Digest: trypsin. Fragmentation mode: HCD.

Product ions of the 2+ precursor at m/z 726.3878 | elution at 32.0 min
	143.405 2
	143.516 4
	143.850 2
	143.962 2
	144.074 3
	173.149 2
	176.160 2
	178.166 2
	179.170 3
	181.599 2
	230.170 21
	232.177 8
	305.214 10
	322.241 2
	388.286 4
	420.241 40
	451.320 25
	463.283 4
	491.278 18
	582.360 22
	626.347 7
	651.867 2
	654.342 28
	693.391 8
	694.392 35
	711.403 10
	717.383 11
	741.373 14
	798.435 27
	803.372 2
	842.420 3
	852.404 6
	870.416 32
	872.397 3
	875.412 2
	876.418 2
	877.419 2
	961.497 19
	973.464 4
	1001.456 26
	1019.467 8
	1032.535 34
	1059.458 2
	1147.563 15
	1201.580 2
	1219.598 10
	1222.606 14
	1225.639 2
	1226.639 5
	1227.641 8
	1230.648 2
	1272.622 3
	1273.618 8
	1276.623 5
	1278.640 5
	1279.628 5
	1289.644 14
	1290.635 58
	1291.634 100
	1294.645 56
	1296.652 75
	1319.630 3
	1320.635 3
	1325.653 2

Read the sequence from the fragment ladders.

The precursor at m/z 726.3878, charge 2+, has a neutral mass of 1450.761 Da.

In the y series, reading runs from the C-terminus and begins at water plus a proton (19.018):
y1 451.320: +432.302 = K(+304.21)
y2 582.360: +131.040 = M
y3 711.403: +129.043 = E
y4 798.435: +87.032 = S
y5 961.497: +163.062 = Y
y6 1032.535: +71.038 = A
From the final y ion to the full peptide (MH+): 419.23 = D with the terminal +304.21

b ladder (N-terminus first), start = proton (1.007):
b1 420.241: +419.234 = D with the terminal +304.21
b2 491.278: +71.037 = A
b3 654.342: +163.064 = Y
b4 741.373: +87.031 = S
b5 870.416: +129.043 = E
b6 1001.456: +131.040 = M
What is left from the last b ion to MH+ less water: 432.30 = K(+304.21)

Peptide: (+304.21)-DAYSEMK(+304.21) | calculated mass: 1450.762 Da.

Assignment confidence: 0.99
Peak annotations: b1 at 420.241 | y6 at 1032.535 | b5 at 870.416 | b3 at 654.342 | y4 at 798.435 | b6 at 1001.456 | y1 at 451.320 | y2 at 582.360 | y5 at 961.497 | b2 at 491.278 | b4 at 741.373 | parent-H2O²⁺ at 717.383 | tag ion at 305.214 | y3 at 711.403 | y3-H2O at 693.391 | a3 at 626.347 | b5-H2O at 852.404 | a6 at 973.464 | a2 at 463.283 | a5 at 842.420